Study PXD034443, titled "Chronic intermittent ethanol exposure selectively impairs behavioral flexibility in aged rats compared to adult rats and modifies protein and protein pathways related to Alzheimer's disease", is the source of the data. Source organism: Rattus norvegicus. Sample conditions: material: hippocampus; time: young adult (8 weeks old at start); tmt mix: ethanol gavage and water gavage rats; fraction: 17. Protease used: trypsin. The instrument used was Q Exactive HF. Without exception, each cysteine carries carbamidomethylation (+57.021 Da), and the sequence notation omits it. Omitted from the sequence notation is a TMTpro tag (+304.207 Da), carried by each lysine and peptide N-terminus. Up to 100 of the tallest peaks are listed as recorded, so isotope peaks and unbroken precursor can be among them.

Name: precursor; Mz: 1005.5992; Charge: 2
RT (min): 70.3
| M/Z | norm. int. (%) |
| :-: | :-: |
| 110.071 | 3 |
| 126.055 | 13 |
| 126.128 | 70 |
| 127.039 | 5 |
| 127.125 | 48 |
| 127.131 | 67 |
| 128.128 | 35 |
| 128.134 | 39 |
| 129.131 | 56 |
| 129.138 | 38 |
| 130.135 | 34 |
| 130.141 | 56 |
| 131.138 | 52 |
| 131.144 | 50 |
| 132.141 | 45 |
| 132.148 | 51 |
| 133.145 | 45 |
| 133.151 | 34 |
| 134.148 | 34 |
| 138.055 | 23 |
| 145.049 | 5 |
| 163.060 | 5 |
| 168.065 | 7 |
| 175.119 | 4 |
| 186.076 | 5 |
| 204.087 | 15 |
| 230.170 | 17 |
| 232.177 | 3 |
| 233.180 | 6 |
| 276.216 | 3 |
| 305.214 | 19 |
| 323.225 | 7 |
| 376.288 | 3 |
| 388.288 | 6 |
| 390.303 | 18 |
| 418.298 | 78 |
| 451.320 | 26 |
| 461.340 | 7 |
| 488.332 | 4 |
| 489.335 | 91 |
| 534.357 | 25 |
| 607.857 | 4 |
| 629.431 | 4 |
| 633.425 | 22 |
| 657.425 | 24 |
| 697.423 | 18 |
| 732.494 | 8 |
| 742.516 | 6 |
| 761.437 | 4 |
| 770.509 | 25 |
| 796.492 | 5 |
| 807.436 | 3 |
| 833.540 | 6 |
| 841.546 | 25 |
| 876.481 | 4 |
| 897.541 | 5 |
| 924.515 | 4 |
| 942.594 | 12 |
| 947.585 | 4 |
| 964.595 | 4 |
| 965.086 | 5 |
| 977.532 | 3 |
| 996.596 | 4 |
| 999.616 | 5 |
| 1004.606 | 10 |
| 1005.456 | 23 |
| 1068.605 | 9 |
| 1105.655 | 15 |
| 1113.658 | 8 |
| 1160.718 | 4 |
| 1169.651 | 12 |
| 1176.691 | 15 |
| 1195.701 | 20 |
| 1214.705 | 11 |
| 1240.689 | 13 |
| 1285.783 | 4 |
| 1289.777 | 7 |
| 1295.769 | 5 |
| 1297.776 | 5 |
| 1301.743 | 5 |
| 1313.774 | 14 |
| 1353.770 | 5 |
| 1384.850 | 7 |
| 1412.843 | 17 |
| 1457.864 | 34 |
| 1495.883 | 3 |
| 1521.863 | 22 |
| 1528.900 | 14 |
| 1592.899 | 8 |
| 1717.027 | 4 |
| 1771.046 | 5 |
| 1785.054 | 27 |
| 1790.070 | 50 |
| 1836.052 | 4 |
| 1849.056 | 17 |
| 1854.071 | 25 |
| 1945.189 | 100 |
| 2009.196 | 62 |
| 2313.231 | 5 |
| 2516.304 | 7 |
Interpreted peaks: 126.128 tag reporter; 127.125 tag reporter; 127.131 tag reporter; 128.128 tag reporter; 128.134 tag reporter; 129.131 tag reporter; 129.138 tag reporter; 130.135 tag reporter; 130.141 tag reporter; 131.138 tag reporter; 131.144 tag reporter; 132.141 tag reporter; 132.148 tag reporter; 133.145 tag reporter; 133.151 tag reporter; 134.148 tag reporter; 305.214 tag ion; 390.303 a1; 418.298 b1; 451.320 y1; 461.340 a2; 489.335 b2; 534.357 y2-CH4SO; 629.431 a4; 633.425 y3-CH4SO; 657.425 b4; 697.423 y3; 732.494 y4-CH4SO; 742.516 a5; 761.437 y12 2+; 770.509 b5; 796.492 y4; 833.540 y5-CH4SO; 841.546 b6; 897.541 y5; 942.594 b7; 947.585 y6-CH4SO; 996.596 prec-H2O 2+; 999.616 b8; 1004.606 y7-CH4SO; 1068.605 y7; 1105.655 y8-CH4SO; 1113.658 b9; 1169.651 y8; 1176.691 y9-CH4SO; 1214.705 b10; 1240.689 y9; 1285.783 a11; 1289.777 y10-CH4SO; 1295.769 b11-H2O; 1313.774 b11; 1353.770 y10; 1384.850 a12; 1412.843 b12; 1457.864 y12-CH4SO; 1495.883 b13-CH4SO; 1521.863 y12; 1528.900 y13-CH4SO; 1592.899 y13
Proposed peptides:
1) LAPALATGNTVVM[+15.9949]K: almost certain
Mods: oxidation on M13 | Chemical formula: C77[13C]14H158N18[15N]4O25S | Error: -0.1 ppm | Matched intensity: 73% | Protein match: Aldehyde dehydrogenase X, mitochondrial (Aldh1b1, Q66HF8) | Organism: Rattus norvegicus